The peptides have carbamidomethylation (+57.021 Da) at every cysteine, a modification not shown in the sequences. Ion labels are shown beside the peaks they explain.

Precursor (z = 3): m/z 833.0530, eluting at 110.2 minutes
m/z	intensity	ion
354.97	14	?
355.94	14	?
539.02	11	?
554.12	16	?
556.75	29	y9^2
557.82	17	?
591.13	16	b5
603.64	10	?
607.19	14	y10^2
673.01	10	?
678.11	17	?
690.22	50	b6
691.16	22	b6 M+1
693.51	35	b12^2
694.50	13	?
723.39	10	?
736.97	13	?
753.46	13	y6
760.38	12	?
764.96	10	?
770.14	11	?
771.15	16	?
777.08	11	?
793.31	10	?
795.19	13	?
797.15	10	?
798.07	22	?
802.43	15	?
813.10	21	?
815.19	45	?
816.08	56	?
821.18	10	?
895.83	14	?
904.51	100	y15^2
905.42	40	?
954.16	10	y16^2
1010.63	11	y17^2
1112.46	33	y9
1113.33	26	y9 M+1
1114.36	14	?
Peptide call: DAYQLVN[+0.9840]GFQFTPDFFCASLR [0.70] / DAYQLVNGFQ[+0.9840]FTPDFFCASLR [0.15]
The peaks do not settle the modification site.
Precursor neutral mass: 2496.137 Da

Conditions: organism=Pieris rapae rapae. The study characterizes the sperm proteome of the Cabbage White butterfly, comparing fertilizing eupyrene sperm with anucleate apyrene sperm. Sperm morphs were separated by panning from wild-caught adult males, pooled three males per biological replicate (six per morph), and analyzed label-free with technical replicates. Experimental condition: health: wild-caught adult male. Digestion protease: trypsin. Acquisition: CID on Orbitrap Fusion Lumos. Fragments were measured at unit resolution, so match them within 0.5 m/z.